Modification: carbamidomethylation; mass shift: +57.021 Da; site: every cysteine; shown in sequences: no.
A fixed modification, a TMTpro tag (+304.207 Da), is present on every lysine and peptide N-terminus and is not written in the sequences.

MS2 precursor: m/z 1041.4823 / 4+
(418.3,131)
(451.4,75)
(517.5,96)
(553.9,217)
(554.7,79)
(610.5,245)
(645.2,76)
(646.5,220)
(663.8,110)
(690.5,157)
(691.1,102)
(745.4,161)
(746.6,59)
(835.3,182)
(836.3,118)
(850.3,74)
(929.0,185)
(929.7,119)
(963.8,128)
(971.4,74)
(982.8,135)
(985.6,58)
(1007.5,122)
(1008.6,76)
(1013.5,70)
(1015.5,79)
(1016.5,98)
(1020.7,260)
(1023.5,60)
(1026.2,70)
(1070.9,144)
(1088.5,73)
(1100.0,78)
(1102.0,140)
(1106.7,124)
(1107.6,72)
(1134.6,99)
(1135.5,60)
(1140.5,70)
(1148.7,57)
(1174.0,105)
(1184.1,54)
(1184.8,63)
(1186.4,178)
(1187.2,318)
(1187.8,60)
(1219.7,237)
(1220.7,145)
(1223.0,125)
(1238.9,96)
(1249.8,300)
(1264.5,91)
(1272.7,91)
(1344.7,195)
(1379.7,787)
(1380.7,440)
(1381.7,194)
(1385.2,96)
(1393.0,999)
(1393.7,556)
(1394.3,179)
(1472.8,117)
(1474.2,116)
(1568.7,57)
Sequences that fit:
#1 EESLEDVLCPPPDNDDVINDFDIEDEVVEVENR (90%)
Intensity explained: 39% | Bonds covered: 7 of 32 | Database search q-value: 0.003 | Protein: Ubiquitin-like domain-containing CTD phosphatase 1 (Ublcp1, Q8BGR9) | Protein positions: 79-111 | Taxon: Mus musculus | Order not fixed by the main ion series: E1-D6, P10-V27, V28-E29, E31-R33
Annotation: y3 418.3; y4 517.5; y6 745.4; y24++ 1393.0; y25++ 1472.8; b6 1007.5; b7++ 553.9; b8 1219.7; b8++ 610.5; b9 1379.7; b9++ 690.5; y6 13C 746.6; b8 13C 1220.7; b9 13C 1380.7

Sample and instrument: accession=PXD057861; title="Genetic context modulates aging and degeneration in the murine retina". The analysed material came from Mus musculus. Recorded for this sample: material: retina; mixed conditions: nine mouse strains at 4, 12 and 18 months, both sexes, plus pooled carrier channel. Proteolysis was carried out with trypsin. Spectra were recorded on Orbitrap Eclipse using CID fragmentation. Fragment tolerance: 0.5 m/z.